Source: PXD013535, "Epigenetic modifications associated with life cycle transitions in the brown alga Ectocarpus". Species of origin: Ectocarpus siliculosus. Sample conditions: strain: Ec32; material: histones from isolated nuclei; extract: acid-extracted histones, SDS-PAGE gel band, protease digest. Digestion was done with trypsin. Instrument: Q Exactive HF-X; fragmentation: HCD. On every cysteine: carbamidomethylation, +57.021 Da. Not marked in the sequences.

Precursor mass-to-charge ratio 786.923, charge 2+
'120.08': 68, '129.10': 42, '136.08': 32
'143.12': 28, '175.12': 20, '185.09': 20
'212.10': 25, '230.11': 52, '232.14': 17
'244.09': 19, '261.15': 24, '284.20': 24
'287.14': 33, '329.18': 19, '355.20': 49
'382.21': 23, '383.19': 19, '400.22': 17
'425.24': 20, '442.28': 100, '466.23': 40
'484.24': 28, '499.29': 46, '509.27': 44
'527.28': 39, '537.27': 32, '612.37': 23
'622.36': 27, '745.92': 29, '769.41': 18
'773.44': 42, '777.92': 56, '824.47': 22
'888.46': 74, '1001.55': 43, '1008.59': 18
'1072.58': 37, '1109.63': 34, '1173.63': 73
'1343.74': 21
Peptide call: QTGITAIDAM(ox)IPIGR [confident]
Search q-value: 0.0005; Protein match: ATP synthase subunit alpha, chloroplastic (atpA, D1J797); Protein's organism: Ectocarpus siliculosus; Termini: one end was not made by the enzyme
Ions assigned: 442.28 y4, 888.46 y8, 1173.63 y11, 777.92 parent-H2O++, 230.11 b2, 1001.55 y9, 773.44 y7, 1072.58 y10, 1109.63 y11-CH4SO, 287.14 b3, 484.24 b5-NH3, 212.10 b2-H2O, 382.21 b4-H2O, 824.47 y8-CH4SO, 1343.74 y13, 175.12 y1, 383.19 b4-NH3, 1008.59 y10-CH4SO, 400.22 b4, 232.14 y2